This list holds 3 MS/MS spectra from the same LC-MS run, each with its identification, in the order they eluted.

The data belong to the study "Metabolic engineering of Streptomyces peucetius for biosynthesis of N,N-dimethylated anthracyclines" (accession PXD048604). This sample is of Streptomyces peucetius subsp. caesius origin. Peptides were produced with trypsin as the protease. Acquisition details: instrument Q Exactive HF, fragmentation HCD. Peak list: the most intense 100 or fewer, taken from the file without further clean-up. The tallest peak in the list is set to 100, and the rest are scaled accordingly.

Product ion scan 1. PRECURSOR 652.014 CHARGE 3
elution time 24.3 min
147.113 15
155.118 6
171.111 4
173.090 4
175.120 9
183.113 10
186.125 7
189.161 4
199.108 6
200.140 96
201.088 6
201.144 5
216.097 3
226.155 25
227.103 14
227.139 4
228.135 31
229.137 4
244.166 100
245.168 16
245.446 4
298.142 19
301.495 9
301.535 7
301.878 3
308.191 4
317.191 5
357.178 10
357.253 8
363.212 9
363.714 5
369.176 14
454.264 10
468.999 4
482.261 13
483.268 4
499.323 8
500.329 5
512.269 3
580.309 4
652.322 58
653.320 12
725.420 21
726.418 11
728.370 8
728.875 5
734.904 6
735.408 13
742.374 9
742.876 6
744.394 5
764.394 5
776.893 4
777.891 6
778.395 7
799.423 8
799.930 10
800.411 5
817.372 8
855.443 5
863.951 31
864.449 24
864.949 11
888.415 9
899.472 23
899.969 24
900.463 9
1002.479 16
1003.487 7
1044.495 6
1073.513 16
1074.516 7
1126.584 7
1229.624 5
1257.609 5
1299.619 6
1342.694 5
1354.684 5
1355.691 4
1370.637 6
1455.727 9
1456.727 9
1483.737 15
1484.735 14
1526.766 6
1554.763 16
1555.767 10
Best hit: (cam)-VAEETTRAEGKPEAALPK (prob. 85%)
Calculated monoisotopic mass: 1953.0167 Da
Protein: Elongation factor Ts (tsf, A0ABY6ICE8)
Protein's organism: Streptomyces peucetius
Residues the ladder does not order: T5-E9, G10-K11, P12-E13
Peaks accounted for: 147.113 y1+, 173.090 internal AE-CO, 186.125 internal GK, 199.108 internal PE-CO, 200.140 a2+, 201.088 internal AE, 201.144 a2+ iso1, 226.155 y2-H2O+, 227.103 internal PE, 227.139 y2-NH3+, 228.135 b2+, 229.137 b2+ iso1, 244.166 y2+, 245.168 y2+ iso1, 298.142 internal PEA, 357.178 b3+, 357.253 y3+, 363.212 y7++, 363.714 y7++ iso1, 369.176 internal PEAA, 482.261 internal PEAAL, 483.268 internal PEAAL iso1, 499.323 y5+, 500.329 y5+ iso1, 725.420 y7+, 726.418 y7+ iso1, 728.370 b13++, 728.875 b13++ iso1, 734.904 y14++, 799.423 y15++, 799.930 y15++ iso1, 855.443 y16-NH3++, 863.951 y16++, 864.449 y16++ iso1, 864.949 y16++ iso2, 899.472 y17++, 899.969 y17++ iso1, 900.463 y17++ iso2, 1044.495 b9+, 1229.624 b11+, 1455.727 b13+, 1456.727 b13+ iso1, 1526.766 b14+

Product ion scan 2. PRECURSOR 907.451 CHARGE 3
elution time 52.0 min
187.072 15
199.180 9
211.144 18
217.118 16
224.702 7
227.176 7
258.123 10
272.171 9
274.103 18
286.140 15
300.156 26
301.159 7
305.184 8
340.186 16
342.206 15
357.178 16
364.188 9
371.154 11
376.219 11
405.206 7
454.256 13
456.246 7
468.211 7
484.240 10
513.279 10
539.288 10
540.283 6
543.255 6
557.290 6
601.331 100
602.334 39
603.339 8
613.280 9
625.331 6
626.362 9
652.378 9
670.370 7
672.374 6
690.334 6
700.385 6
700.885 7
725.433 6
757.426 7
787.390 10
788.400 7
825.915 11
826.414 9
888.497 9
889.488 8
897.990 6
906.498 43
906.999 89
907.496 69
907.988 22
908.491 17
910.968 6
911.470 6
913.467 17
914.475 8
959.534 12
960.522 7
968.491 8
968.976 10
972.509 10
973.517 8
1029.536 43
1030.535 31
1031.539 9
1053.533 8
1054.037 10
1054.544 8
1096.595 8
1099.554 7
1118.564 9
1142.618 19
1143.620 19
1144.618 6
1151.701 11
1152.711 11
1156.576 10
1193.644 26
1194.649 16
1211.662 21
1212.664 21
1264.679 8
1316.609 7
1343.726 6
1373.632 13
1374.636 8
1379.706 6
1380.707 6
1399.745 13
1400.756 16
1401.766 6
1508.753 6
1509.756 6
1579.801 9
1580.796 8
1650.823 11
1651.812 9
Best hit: TGDPIEGLDAVAAEDAPHAYVLHAGTK at M+2 (prob. 99%)
Calculated monoisotopic mass: 2717.3297 Da
Protein: Phosphoribosylamine--glycine ligase (purD, A0ABY6IAW5)
Protein's organism: Streptomyces peucetius
Residues the ladder does not order: T1-D3, G7-L8, A10-V11, G25-K27
Peaks accounted for: 274.103 b3+, 286.140 internal GLD, 300.156 internal IEG, 301.159 internal IEG iso1, 305.184 y3+, 340.186 internal PIE, 357.178 internal GLDA, 371.154 b4+, 376.219 y4+, 456.246 a5+, 484.240 b5+, 513.279 y5+, 540.283 y10-NH3++, 613.280 b6+, 626.362 y6+, 725.433 y7+, 825.915 y16++, 826.414 y16++ iso1, 888.497 y8+, 910.968 y18++, 911.470 y18++ iso1, 959.534 y9+, 968.491 y19++, 1053.533 y21++, 1054.037 y21++ iso1, 1054.544 y21++ iso2, 1096.595 y10+, 1193.644 y11+, 1194.649 y11+ iso1, 1264.679 y12+, 1379.706 y13+, 1380.707 y13+ iso1, 1508.753 y14+, 1509.756 y14+ iso1, 1579.801 y15+, 1580.796 y15+ iso1, 1650.823 y16+

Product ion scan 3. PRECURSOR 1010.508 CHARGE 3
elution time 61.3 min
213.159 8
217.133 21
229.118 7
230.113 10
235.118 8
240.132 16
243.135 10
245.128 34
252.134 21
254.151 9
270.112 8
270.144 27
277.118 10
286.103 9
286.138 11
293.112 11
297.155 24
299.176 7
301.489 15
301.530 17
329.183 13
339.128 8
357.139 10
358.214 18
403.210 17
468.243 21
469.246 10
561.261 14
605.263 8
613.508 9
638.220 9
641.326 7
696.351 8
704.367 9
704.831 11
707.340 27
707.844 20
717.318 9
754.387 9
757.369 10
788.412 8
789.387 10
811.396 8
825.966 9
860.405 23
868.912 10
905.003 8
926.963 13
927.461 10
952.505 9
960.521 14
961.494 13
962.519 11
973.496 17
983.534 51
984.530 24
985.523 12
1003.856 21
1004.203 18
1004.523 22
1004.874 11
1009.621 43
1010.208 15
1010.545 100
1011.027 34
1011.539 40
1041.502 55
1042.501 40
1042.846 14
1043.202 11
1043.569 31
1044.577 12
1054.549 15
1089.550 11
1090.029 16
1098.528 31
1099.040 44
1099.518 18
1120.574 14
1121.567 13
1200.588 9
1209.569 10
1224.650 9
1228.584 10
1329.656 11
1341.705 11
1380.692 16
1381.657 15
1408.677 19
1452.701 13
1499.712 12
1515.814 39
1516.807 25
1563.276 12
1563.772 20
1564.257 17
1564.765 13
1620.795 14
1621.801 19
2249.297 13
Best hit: DLGDALRGGADPAQAPAAGGFFIAVEGGDGAGK at M+1 (prob. 90%)
Calculated monoisotopic mass: 3027.4686 Da
Residues the ladder does not order: D1-L2, D4-D11, P12-A13, Q14-A15, P16-A17, G19-F21, V25-E26, G27-K33
Peaks accounted for: 229.118 b2+, 286.138 b3+, 561.261 y7+, 704.831 b15++, 789.387 y9+, 860.405 y10+, 973.496 y11+, 1041.502 b11+, 1042.501 b11+ iso1, 1120.574 y12+, 1209.569 b13+, 1381.657 y15+, 1408.677 b15+, 1452.701 y16+, 1620.795 y18+, 1621.801 y18+ iso1